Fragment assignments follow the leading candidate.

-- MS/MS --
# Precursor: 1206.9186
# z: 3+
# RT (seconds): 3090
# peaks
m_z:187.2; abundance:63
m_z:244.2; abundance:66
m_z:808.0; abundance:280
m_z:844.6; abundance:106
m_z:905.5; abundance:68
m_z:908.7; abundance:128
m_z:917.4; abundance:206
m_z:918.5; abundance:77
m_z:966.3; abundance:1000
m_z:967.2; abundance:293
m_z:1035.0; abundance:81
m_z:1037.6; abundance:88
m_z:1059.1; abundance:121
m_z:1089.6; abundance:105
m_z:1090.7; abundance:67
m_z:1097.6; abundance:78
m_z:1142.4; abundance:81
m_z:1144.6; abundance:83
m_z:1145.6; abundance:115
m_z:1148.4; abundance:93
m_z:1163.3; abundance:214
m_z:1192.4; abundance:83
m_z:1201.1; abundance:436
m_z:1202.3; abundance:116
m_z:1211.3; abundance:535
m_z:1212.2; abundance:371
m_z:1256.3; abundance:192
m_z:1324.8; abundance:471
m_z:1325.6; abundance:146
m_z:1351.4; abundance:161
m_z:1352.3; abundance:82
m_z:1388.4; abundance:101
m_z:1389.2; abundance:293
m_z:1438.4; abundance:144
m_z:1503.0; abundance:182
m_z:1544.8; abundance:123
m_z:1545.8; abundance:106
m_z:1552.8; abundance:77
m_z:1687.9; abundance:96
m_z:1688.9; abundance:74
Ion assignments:
- y9, 917.4
- y22(2+), 1163.3
- y24(2+), 1256.3
- y25(2+), 1324.8
- y26(2+), 1388.4
- y28(2+), 1503.0
- y30(3+), 1059.1
- b21(2+), 1148.4
- b25(2+), 1351.4
- b10-18, 1089.6
- a2, 187.2
- y27(2+) or y14, 1438.4
- y9 iso1, 918.5
Peptide candidates:
- TLNDAVEVKHADNTLTFGPRDGYADGWAQAGTAR selected as M+1 (low, 55%)

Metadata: Protease for the digest: trypsin. Fragment spectra were generated by HCD and measured on Orbitrap Fusion. Fragment tolerance: 0.5 m/z.